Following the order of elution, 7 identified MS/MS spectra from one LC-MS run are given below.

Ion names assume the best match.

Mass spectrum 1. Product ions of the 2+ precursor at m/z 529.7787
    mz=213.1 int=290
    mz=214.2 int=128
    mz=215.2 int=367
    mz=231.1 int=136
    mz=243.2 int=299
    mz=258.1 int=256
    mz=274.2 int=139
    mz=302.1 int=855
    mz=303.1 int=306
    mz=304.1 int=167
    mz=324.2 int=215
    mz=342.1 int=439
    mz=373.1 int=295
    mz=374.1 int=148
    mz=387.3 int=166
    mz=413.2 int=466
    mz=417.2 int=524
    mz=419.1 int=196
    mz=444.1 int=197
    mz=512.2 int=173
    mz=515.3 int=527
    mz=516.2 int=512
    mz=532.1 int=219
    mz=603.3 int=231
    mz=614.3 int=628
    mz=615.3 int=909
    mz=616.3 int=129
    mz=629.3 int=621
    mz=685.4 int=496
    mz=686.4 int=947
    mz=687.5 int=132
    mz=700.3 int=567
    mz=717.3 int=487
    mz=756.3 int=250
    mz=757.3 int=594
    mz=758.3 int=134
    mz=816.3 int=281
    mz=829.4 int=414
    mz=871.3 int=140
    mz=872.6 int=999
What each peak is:
419.1 y3
532.1 y4
603.3 y5
302.1 y5++
717.3 y6
816.3 y7
243.2 b2
342.1 b3
324.2 b3-H2O
215.2 a2
Proposed peptide: ELVNAIEDR
Estimated probability: 99%
Elemental formula: C44H75N13O17
Theoretical neutral mass: 1057.5404 Da
Precursor error: +2.3 ppm
Precursor neutral mass: 1057.543 Da
Residues whose order the peaks leave open: E1-L2, E7-R9

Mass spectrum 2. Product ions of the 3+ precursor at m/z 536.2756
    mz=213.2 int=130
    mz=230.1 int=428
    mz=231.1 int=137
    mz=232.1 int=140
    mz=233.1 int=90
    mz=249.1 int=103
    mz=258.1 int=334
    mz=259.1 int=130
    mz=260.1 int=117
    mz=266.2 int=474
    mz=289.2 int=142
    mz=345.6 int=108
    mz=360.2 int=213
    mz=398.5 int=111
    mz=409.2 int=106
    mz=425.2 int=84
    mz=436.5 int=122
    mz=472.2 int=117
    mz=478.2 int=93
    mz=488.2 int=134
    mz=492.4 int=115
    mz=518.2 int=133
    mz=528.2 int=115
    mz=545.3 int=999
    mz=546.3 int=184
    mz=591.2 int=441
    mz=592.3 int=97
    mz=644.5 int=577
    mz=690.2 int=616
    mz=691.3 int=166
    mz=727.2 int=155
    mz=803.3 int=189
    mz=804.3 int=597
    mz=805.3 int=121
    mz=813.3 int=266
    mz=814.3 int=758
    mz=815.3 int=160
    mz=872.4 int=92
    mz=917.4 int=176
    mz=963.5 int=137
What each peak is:
232.1 y2
289.2 y3
360.2 y4
488.2 y5
545.3 y6
644.5 y7
804.3 y8
917.4 y9
266.2 b2
478.2 b4
591.2 b5
690.2 b6
345.6 b6++
803.3 b7
963.5 b8
528.2 y6-NH3
249.1 b2-NH3
546.3 y6 isotope
592.3 b5 isotope
691.3 b6 isotope
805.3 y8 isotope
Proposed peptide: HQPDIVIC[+57.0215]VGQAGGR
Estimated probability: 99%
Elemental formula: C67H111N23O21S
Theoretical neutral mass: 1605.8046 Da
Precursor error: +0.3 ppm
Precursor neutral mass: 1605.805 Da
Residues whose order the peaks leave open: H1-Q2, P3-D4, G14-R15

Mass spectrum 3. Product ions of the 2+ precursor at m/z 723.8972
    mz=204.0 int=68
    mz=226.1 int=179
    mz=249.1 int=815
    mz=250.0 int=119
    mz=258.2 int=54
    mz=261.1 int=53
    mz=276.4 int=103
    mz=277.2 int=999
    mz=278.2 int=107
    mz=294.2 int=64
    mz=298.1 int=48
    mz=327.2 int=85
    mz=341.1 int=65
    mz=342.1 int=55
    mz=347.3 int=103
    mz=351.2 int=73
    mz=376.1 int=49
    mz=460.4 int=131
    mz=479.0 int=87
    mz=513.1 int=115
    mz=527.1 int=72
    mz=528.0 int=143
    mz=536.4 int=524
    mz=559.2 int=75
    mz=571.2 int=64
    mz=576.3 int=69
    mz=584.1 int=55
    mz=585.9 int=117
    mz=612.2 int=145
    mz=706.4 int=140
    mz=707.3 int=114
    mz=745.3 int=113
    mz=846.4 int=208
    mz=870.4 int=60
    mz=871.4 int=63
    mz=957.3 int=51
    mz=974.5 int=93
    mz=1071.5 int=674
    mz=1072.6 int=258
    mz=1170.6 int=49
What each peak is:
347.3 y3
460.4 y4
559.2 y5
745.3 y7
846.4 y8
974.5 y9
1071.5 y10
536.4 y10++
1170.6 y11
585.9 y11++
277.2 b2
376.1 b3
258.2 y2-H2O
479.0 y9-H2O++
584.1 b5-NH3
870.4 b8-H2O
871.4 b8-NH3
249.1 a2
1072.6 y10 isotope
Proposed peptide: IYVPQTGEVIAEK
Estimated probability: 99%
Elemental formula: C66H107N15O21
Theoretical neutral mass: 1445.7766 Da
Precursor error: +2.2 ppm
Precursor neutral mass: 1445.780 Da
Residues whose order the peaks leave open: I1-Y2, G7-E8, A11-K13

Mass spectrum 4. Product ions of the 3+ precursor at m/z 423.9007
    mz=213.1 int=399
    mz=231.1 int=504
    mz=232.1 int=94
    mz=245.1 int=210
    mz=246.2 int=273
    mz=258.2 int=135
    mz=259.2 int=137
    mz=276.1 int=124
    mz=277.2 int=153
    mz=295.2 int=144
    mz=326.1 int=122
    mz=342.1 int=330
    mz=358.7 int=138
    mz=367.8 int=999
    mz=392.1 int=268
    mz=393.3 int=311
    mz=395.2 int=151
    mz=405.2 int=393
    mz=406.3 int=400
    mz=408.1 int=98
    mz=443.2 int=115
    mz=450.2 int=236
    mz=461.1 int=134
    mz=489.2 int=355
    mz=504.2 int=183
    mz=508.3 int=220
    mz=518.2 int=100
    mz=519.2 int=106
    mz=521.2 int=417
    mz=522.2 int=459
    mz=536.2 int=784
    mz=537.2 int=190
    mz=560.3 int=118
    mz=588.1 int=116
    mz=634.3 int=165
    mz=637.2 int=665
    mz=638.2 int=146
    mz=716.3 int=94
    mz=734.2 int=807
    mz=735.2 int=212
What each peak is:
246.2 y2
393.3 y3
522.2 y4
637.2 y5
734.2 y6
367.8 y6++
276.1 b2
536.2 b4
258.2 b2-H2O
518.2 b4-H2O
519.2 b4-NH3
395.2 a3
537.2 b4 isotope
638.2 y5 isotope
735.2 y6 isotope
Proposed peptide: KFFLPDEFVK
Estimated probability: 99%
Elemental formula: C64H92N12O15
Theoretical neutral mass: 1268.6805 Da
Precursor error: -0.2 ppm
Precursor neutral mass: 1268.680 Da
Residues whose order the peaks leave open: K1-F2, F3-L4, V9-K10

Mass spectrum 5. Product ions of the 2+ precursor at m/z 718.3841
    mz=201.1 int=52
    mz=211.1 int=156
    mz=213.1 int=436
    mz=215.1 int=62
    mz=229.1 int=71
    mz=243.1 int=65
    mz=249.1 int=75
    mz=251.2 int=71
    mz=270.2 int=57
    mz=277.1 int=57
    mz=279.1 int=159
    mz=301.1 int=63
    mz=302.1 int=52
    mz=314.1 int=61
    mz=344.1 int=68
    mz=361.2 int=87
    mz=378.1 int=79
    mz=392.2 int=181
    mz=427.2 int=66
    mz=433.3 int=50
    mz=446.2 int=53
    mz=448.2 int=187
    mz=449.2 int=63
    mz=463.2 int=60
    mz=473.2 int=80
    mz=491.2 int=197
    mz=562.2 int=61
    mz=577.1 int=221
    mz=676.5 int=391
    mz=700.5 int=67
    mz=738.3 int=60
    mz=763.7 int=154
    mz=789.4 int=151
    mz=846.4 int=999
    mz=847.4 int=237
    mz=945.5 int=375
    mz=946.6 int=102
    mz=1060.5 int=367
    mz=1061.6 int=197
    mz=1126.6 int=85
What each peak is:
361.2 y2
448.2 y3
577.1 y4
676.5 y5
789.4 y6
846.4 y7
945.5 y8
1060.5 y9
213.1 b2
491.2 b4
344.1 y2-NH3
463.2 a4
562.2 a5
449.2 y3 isotope
847.4 y7 isotope
946.6 y8 isotope
1061.6 y9 isotope
Proposed peptide: VLYDVGLVESWR
Estimated probability: 99%
Elemental formula: C67H102N16O19
Theoretical neutral mass: 1434.7507 Da
Precursor error: +2.0 ppm
Precursor neutral mass: 1434.754 Da
Residues whose order the peaks leave open: V1-L2, W11-R12

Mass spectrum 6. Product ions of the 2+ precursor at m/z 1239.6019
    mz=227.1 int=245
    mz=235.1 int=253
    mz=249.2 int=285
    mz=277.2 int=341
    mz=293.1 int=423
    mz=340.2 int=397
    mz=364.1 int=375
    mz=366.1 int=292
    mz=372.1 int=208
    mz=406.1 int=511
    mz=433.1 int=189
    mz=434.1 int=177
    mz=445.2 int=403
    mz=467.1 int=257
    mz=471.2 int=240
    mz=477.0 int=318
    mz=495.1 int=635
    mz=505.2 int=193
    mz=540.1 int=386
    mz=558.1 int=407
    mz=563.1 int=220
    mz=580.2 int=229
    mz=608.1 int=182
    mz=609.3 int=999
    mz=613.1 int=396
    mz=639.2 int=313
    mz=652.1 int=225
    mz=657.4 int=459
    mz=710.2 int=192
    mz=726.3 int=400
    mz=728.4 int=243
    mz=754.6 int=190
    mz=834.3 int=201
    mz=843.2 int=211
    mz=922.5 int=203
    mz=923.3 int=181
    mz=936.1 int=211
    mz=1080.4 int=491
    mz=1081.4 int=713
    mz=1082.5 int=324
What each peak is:
609.3 y5
922.5 y8
936.1 y16++
366.1 b3
495.1 b4
608.1 b5
834.3 b7
477.0 b4-H2O
467.1 a4
580.2 a5
Proposed peptide: MAYELPELPYAYDALEPHIDK
Estimated probability: 90%
Elemental formula: C115H168N24O35S
Theoretical neutral mass: 2477.1825 Da
Precursor error: +2.7 ppm
Precursor neutral mass: 2477.189 Da
Residues whose order the peaks leave open: M1-Y3, P6-E7, L8-D13, A14-E16, P17-K21

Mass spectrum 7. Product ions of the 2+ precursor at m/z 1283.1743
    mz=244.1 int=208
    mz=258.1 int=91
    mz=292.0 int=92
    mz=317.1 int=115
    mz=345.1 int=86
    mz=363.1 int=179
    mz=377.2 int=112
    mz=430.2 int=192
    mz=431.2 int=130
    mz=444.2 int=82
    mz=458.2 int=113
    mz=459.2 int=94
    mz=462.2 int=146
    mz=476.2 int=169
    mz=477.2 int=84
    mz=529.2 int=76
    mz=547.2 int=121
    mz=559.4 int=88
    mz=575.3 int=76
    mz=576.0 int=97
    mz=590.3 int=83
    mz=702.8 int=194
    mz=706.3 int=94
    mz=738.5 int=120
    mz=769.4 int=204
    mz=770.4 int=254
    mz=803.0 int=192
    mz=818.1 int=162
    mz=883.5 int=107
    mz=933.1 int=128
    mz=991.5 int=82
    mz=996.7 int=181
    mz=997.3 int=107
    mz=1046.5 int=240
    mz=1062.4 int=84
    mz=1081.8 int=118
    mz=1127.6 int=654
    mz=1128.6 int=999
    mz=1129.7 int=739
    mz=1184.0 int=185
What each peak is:
317.1 y3
430.2 y4
559.4 y5
769.4 y7
883.5 y8
1127.6 y10
258.1 b3
476.2 b5
575.3 b6
458.2 b5-H2O
377.2 a4
547.2 a6
Proposed peptide: LSGFAVGADDYITKPFNPLELAAR
Estimated probability: 90%
Elemental formula: C118H181N29O35
Theoretical neutral mass: 2564.3275 Da
Precursor error: +2.6 ppm
Precursor neutral mass: 2564.334 Da
Residues whose order the peaks leave open: L1-G3, F4-A5, G7-K14, P15-F16, P18-L19, A22-R24

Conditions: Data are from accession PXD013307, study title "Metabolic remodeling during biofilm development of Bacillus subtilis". Source species: Bacillus subtilis subsp. subtilis NCIB 3610 = ATCC 6051 = DSM 10. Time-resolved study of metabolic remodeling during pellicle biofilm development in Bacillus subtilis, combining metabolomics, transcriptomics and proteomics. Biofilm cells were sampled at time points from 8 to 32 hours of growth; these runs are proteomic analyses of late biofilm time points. Protease: trypsin. Note that fragmentation was by HCD. Fragment masses are of low resolution, good to about 0.5 m/z.